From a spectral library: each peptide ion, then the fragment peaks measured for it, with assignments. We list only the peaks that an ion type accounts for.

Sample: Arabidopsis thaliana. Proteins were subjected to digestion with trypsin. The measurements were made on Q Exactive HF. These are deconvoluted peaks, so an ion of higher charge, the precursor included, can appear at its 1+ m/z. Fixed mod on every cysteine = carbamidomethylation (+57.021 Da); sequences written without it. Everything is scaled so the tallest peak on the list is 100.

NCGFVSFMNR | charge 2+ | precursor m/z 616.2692
87.0558	9	a1+
120.0810	24	F immonium
133.0432	8	C(cam) immonium
158.0924	6	y1-NH3+
159.1127	5	int(VS-CO)
175.1190	18	y1+
187.1077	4	int(VS)
218.0596	6	int(CG)
247.0857	13	a2+
258.0524	8	b2-NH3+
272.1343	4	y2-NH3+
275.0806	60	b2+
289.1608	7	y2+
315.0744	10	b3-NH3+
332.1016	30	b3+
365.1272	14	int(CGF)
420.2017	11	y3+
451.1753	12	a4+
462.1414	4	b4-NH3+
479.1701	9	b4+
567.2692	17	y4+
654.3026	85	y5+
753.3713	60	y6+
900.4393	29	y7+
957.4604	100	y8+
1117.4847	7	y9+
Assignment confidence: firm

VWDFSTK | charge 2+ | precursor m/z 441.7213
72.0814	100	V immonium
74.0608	2	T immonium
84.0812	7	K-NH3 immonium
120.0811	10	F immonium
129.1024	11	y1-H2O+
130.0864	7	y1-NH3+
147.1129	13	y1+
159.0916	10	W immonium
207.1138	3	int(FS-CO)
235.1086	4	int(FS)
248.1609	7	y2+
258.1599	20	a2+
286.1550	9	b2+
302.1124	4	int(WD)
335.1903	9	y3+
401.1811	1	b3+
482.2611	11	y4+
597.2877	36	y5+
766.3391	12	y6-NH3+
783.3639	20	y6+
Assignment confidence: firm

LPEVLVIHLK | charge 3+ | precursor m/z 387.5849
84.0812	4	K-NH3 immonium
86.0969	65	L/I immonium
110.0716	9	H immonium
129.1022	5	y1-H2O+
130.0863	3	y1-NH3+
147.1129	7	y1+
183.1494	5	a2+
185.1644	5	int(VL-CO)
199.1075	18	int(PE-CO)
199.1306	4	y3++
201.1236	9	int(EV-CO)
211.1440	4	b2+
213.1591	4	int(VL)
223.1553	3	int(IH-CO)
227.1025	28	int(PE)
229.1183	3	int(EV)
251.1501	14	int(IH)
255.6726	4	y4++
260.1964	8	y2+
326.1708	18	int(PEV)
340.1855	4	b3+
364.2334	4	int(IHL)
397.2552	23	y3+
439.2540	16	b4+
463.2994	4	int(LVIH)
466.7970	3	y8-H2O++
510.3397	23	y4+
538.3250	6	int(PEVLV)
552.3378	4	b5+
609.4094	15	y5+
651.4037	4	b6+
722.4905	17	y6+
821.5608	15	y7+
950.6007	8	y8+
1047.6542	100	y9+
Assignment confidence: firm

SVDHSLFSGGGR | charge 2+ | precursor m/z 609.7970
86.0969	9	L/I immonium
110.0716	13	H immonium
158.0923	1	y1-NH3+
159.1128	11	a2+
175.1190	2	y1+
187.1078	4	b2+
225.0980	6	int(HS)
253.0931	7	int(DH)
302.1329	1	b3+
340.1240	1	int(DHS)
346.1828	3	y4+
411.1983	8	a4+
433.2160	7	y5+
439.1941	7	b4+
507.7416	6	y10-H2O++
508.2280	3	y10-NH3++
526.2250	6	b5+
580.2830	15	y6+
621.2968	2	b6-H2O+
639.3079	2	b6+
693.3678	14	y7+
780.3995	29	y8+
786.3783	1	b7+
899.4468	8	y9-H2O+
917.4588	25	y9+
1032.4844	28	y10+
1131.5577	2	y11+
1218.5840	100	prec+
Assignment confidence: firm

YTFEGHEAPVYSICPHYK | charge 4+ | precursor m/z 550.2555
237.1230	100	a2+
265.1186	71	b2+
310.1769	22	y2+
352.6618	12	y5++
360.1916	26	int(PVY)
447.2357	39	y3+
534.2507	13	y8++
541.2401	11	b4+
544.2891	97	y4+
682.2910	33	b12-H2O++
687.2941	13	y5-NH3+
704.3146	66	y5+
817.4027	41	y6+
867.3995	28	b15-H2O++
904.4310	74	y7+
935.3890	34	b8+
1032.4373	27	b9+
1067.5002	54	y8+
1131.5212	32	b10+
1476.6840	38	b13-H2O+
Assignment confidence: firm